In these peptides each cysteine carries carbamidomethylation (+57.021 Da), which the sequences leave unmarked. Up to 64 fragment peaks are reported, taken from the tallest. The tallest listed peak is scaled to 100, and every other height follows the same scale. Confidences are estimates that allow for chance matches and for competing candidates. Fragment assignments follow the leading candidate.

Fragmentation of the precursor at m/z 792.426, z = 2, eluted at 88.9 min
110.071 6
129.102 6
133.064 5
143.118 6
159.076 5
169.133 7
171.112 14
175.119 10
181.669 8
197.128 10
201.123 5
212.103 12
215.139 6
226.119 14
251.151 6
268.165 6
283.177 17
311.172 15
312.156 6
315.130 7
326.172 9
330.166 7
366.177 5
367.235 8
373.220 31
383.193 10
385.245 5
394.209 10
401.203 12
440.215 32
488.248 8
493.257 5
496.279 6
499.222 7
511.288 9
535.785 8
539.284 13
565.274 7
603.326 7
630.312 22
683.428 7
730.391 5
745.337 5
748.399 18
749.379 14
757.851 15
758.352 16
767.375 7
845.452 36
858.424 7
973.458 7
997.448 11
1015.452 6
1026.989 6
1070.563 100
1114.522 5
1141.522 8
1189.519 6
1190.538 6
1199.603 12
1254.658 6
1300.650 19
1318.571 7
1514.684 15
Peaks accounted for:
mz,ion
175.119,y1 +R
373.220,y3 +PT
488.248,y4 +D
748.399,y6 +LF
845.452,y7 +P
1070.563,y9 +PQ
535.785,y9++
1199.603,y10 +E
1300.650,y11 +T
171.112,b2 +VA
385.245,b4 +IT
730.391,y6-H2O
367.235,b4-H2O
496.279,b5-H2O
143.118,a2
Hits:
#1 VAITEPQPLFDPTR (confident, 99%)
Formula: C72H114N18O22
Theoretical neutral mass: 1582.8355 Da
Bonds covered: 9 of 13
Protein match: Probable acyl-CoA dehydrogenase FadE24 (fadE24, P95187)
Species: Mycobacterium tuberculosis
Specificity: one end was not made by the enzyme
Order not shown by the fragments: V1-A2, P6-Q7, L9-F10, P12-T13

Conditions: This sample is of Mycobacterium tuberculosis H37Rv origin. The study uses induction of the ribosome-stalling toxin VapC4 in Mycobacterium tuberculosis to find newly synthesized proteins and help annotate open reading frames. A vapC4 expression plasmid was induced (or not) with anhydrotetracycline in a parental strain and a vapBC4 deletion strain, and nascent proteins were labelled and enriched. The protease used was trypsin. The spectra were recorded on Orbitrap Eclipse.